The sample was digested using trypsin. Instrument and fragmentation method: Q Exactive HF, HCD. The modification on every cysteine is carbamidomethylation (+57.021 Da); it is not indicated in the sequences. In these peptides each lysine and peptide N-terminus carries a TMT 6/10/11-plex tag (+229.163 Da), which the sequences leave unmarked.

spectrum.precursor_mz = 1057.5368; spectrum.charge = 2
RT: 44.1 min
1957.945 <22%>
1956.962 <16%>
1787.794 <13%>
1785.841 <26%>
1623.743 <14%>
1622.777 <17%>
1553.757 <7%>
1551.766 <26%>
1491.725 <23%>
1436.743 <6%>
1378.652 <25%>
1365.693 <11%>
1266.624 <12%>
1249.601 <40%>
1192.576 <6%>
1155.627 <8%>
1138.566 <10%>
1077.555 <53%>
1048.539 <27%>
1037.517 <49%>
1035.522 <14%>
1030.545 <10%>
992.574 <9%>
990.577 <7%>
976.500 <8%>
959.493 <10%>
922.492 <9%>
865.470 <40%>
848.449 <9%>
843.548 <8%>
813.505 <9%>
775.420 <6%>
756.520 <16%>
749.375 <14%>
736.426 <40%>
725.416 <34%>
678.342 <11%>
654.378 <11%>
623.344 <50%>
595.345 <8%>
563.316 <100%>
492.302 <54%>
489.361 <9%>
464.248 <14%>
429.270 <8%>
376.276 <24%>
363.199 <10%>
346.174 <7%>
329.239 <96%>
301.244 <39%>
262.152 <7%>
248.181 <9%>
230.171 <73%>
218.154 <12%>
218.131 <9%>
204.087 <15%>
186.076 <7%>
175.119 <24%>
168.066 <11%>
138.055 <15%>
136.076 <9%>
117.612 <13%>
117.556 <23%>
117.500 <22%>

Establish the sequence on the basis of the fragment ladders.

Precursor m/z 1057.5368, charge 2+, neutral mass 2113.059 Da.

y ions: C-terminus first, starting mass water plus a proton (19.018):
y1 175.119: +156.101 = R
y2 262.152: +87.033 = S
y3 363.199: +101.047 = T
y4 464.248: +101.049 = T
y5 563.316: +99.068 = V
y6 678.342: +115.026 = D
y7 749.375: +71.033 = A
y8 848.449: +99.074 = V
y9 976.500: +128.051 = Q
y10 1077.555: +101.055 = T
y11 1192.576: +115.021 = D
y12 1249.601: +57.025 = G
y13 1378.652: +129.051 = E
y14 1491.725: +113.073 = L/I
y15 1622.777: +131.052 = M
y16 1785.841: +163.064 = Y
MH+ minus the last y ion: 328.23 = V with the terminal +229.16

The b series goes from the N-terminus, and its starting value is a proton (1.007):
b1 329.239: +328.232 = V with the terminal +229.16
b2 492.302: +163.063 = Y
b3 623.344: +131.042 = M
b4 736.426: +113.082 = L/I
b5 865.470: +129.044 = E
b6 922.492: +57.022 = G
b7 1037.517: +115.025 = D
b8 1138.566: +101.049 = T
b9 1266.624: +128.058 = Q
b10 1365.693: +99.069 = V
b11 1436.743: +71.050 = A
b12 1551.766: +115.023 = D

Calculated mass 2113.056 Da; matched peptide VYMLEGDTQVADVTTSR. The steps do not tell L from I, so the letters chosen there are not shown by the ladders.

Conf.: 99%
Peaks accounted for: 136.076 is imm. Y, 175.119 is y1, 230.171 is tag ion, 262.152 is y2, 301.244 is a1, 329.239 is b1, 346.174 is y3-NH3, 363.199 is y3, 464.248 is y4, 492.302 is b2, 563.316 is y5, 595.345 is a3, 623.344 is b3, 678.342 is y6, 736.426 is b4, 749.375 is y7, 848.449 is y8, 865.470 is b5, 922.492 is b6, 976.500 is y9, 1037.517 is b7, 1048.539 is parent-H2O^2+, 1077.555 is y10, 1138.566 is b8, 1192.576 is y11, 1249.601 is y12, 1266.624 is b9, 1365.693 is b10, 1378.652 is y13, 1436.743 is b11, 1491.725 is y14, 1551.766 is b12, 1622.777 is y15, 1785.841 is y16